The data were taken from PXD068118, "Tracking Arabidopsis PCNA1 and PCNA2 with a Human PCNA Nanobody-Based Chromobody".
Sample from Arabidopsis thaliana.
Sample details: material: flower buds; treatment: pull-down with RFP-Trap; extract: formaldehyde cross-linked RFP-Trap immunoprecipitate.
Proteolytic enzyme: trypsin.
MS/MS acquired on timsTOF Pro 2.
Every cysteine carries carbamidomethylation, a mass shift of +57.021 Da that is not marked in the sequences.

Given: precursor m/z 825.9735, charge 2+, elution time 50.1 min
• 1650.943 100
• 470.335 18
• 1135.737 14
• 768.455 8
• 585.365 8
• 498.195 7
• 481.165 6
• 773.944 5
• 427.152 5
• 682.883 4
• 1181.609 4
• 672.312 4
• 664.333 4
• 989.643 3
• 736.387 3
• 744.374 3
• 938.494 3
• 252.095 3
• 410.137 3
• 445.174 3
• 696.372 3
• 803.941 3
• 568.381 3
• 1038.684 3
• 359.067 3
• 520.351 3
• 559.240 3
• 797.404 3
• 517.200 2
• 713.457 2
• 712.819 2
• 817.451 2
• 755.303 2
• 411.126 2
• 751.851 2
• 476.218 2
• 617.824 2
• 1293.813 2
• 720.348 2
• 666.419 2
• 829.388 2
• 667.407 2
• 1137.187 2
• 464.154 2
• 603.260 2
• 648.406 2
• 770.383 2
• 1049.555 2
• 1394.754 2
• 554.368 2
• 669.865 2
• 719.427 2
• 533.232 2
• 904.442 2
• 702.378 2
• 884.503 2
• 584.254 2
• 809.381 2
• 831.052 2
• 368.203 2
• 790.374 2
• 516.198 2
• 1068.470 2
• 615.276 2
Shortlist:
1. DNQSAPLVIKDPIIK: 0.99
Formula: C74H127N19O23 | Calculated monoisotopic mass: 1649.9352 Da | Error: -1.7 ppm | Intensity explained: 63% | Cleavages seen: 9 of 14 | Neutral mass: 1649.932 Da | Residues whose order the peaks leave open: N2-Q3, L7-I9, P12-I13, I14-K15
Peak assignments:
427.152	b4-H2O
445.174	b4
470.335	y4
498.195	b5-H2O
516.198	b5
568.381	y10^2
585.365	y5
666.419	int. PLVIKD
696.372	b13^2
713.457	y6
768.455	y14^2
817.451	parent-NH3^2
938.494	b9
1038.684	y9
1049.555	b10-NH3
1135.737	y10
1181.609	b11
1293.813	y12
1650.943	parent